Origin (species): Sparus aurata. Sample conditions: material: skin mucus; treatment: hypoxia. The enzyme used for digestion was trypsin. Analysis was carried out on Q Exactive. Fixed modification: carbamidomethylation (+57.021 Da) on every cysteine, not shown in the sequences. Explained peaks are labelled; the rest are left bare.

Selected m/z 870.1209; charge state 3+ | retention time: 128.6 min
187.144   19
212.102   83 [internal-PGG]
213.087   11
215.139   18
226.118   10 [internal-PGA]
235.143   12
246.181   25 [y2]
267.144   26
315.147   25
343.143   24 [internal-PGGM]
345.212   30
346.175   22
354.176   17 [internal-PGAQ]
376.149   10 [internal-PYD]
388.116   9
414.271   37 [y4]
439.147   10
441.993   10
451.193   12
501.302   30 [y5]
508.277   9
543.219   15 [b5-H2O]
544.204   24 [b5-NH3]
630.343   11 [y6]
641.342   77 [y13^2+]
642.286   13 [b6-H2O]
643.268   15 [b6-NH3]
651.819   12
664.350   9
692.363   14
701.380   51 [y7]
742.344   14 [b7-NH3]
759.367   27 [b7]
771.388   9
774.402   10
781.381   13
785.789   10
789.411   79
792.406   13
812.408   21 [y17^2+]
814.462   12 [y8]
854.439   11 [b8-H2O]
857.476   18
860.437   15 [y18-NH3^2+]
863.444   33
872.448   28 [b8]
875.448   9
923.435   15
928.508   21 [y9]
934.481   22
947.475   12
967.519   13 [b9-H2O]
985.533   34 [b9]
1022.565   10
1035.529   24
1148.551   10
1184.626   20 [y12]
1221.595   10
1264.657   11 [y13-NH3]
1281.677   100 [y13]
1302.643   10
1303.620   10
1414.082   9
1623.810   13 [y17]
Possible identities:
  QGPYDVVLLPGGMPGAQNLAESPAVK (prob. 0.90)
Calculated mass: 2607.3367 Da
Matched intensity: 58%
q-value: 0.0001
Source protein: protein deglycase (PARK7, A0A671VZE2)
Taxon: Sparus aurata
Measured neutral mass: 2607.341 Da
Stretches of unproven order: Q1-V7, P10-M13, G15-Q17, P23-A24, V25-K26
Probably mixed in: LSYVALDFEQEM(ox)QTAAQSSTLEK, charge 3, m/z 869.08; its peaks: 664.350 [y6], 792.406 [y7], 863.444 [y8], 934.481 [y9], 1035.529 [y10]